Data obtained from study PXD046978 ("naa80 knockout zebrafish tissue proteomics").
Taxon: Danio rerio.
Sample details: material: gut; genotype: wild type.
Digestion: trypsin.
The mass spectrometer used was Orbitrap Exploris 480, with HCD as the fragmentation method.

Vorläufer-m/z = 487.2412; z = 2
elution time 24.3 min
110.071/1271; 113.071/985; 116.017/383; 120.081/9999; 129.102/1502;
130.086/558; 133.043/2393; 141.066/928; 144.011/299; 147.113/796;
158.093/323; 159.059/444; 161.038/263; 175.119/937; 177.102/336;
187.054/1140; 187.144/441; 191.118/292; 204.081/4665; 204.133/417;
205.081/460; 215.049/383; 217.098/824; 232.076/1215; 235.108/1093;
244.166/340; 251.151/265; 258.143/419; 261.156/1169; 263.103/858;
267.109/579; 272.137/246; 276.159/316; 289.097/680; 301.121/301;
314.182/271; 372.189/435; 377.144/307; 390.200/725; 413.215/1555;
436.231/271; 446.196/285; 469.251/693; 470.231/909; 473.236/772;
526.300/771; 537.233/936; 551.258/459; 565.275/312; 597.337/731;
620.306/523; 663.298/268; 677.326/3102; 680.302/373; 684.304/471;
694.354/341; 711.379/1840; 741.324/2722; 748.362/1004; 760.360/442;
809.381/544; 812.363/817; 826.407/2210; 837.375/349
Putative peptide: FDNALHEK
P(correct): 0.99
Next best: none
Mods: none
Theoretical neutral mass: 972.4665 Da
Precursor mass error: +1.4 ppm
Explained intensity: 41%
Taxon: Danio rerio
Interpreted peaks:
120.081,imm F
826.407,y7
711.379,y6
413.215,y3
129.102,y1-H2O
110.071,imm H
235.108,a2
263.103,b2
147.113,y1
526.300,y4
597.337,y5
130.086,y1-NH3
809.381,y7-NH3
258.143,y2-H2O
694.354,y6-NH3
276.159,y2
377.144,b3
436.231,internal NALH